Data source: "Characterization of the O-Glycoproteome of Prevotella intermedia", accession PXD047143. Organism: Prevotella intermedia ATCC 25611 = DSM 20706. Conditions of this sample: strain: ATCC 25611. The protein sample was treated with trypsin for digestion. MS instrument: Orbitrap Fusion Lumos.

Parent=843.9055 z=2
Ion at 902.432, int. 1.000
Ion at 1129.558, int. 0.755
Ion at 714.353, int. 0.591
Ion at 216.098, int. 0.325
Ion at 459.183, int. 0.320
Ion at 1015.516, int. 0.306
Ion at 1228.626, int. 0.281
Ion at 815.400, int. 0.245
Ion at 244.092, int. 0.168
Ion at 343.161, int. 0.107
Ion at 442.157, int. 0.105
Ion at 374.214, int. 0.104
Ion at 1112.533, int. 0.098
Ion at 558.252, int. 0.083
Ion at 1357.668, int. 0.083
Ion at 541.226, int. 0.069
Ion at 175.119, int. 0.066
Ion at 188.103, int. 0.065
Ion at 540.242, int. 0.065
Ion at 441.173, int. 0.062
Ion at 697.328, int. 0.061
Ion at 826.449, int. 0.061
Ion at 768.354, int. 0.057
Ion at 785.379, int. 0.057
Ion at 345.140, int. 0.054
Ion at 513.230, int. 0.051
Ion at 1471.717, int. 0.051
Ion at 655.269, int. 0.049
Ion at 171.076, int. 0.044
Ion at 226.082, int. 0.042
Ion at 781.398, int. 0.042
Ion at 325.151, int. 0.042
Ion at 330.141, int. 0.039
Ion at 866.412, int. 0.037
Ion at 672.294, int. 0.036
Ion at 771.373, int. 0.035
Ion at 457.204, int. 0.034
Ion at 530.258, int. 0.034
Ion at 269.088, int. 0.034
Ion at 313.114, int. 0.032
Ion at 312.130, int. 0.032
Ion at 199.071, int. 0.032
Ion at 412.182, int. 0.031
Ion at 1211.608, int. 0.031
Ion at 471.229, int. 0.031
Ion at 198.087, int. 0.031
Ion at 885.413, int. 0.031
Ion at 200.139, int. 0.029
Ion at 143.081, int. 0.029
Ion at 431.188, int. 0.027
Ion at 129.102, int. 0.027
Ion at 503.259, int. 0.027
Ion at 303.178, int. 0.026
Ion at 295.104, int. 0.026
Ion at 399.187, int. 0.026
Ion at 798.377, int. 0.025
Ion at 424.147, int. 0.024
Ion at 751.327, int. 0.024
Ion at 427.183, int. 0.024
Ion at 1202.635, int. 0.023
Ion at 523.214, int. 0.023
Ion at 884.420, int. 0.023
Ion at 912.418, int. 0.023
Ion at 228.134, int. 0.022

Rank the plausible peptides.
NTNEVNISTPNEAQR (firm, 99%)

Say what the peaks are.
175.119: y1 | 188.103: a2 | 198.087: b2-H2O | 199.071: b2-NH3 | 200.139: internal-NI-CO | 216.098: b2 | 226.082: internal-NE-H2O | 228.134: internal-NI | 244.092: internal-NE | 303.178: y2 | 312.130: b3-H2O | 313.114: b3-NH3 | 325.151: internal-NEV-H2O | 330.141: b3 | 343.161: internal-NEV | 345.140: internal-TNE | 374.214: y3 | 412.182: internal-PNEA | 431.188: a4 | 441.173: b4-H2O | 442.157: b4-NH3 | 457.204: internal-NEVN | 459.183: b4 | 503.259: y4 | 530.258: a5 | 540.242: b5-H2O | 541.226: b5-NH3 | 558.252: b5 | 655.269: b6-NH3 | 672.294: b6 | 697.328: y6-NH3 | 714.353: y6 | 768.354: b7-NH3 | 785.379: b7 | 798.377: y7-NH3 | 815.400: y7 | 884.420: y8-H2O | 885.413: y8-NH3 | 902.432: y8 | 1015.516: y9 | 1112.533: y10-NH3 | 1129.558: y10 | 1211.608: y11-NH3 | 1228.626: y11 | 1357.668: y12 | 1471.717: y13

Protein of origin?
Cell envelope biogenesis protein LolA (CTM58_10055, A0A2M8TQ75), residues 91 to 105; it is shared, with other genes numbering 3.